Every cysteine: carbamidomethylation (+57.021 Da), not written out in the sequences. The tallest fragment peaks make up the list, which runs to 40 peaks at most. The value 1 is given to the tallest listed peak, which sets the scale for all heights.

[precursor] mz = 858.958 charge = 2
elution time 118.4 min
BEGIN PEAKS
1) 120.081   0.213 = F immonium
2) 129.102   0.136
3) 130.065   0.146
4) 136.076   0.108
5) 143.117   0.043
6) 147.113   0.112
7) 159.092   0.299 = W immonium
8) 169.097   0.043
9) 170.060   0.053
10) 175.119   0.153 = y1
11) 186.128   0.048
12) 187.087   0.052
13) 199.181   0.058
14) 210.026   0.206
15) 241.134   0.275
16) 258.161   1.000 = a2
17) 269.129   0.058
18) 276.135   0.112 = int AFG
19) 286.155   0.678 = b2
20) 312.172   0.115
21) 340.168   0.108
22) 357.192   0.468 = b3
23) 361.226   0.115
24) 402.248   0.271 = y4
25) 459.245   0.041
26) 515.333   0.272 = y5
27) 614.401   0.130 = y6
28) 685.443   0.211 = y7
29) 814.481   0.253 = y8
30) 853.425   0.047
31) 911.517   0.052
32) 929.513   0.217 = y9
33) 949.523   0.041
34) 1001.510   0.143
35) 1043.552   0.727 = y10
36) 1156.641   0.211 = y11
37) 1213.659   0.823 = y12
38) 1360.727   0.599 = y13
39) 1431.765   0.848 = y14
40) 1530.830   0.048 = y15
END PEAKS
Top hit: WVAFGLNDEAVLGAVR, very strong
Modifications: none | Molecular formula: C79H121N21O22 | Calculated mass: 1715.8995 Da | Bonds covered: 13 of 15 | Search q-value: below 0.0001 | Residues the ladder does not order: G13-V15

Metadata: Protein cleavage by trypsin. Measured on Q Exactive.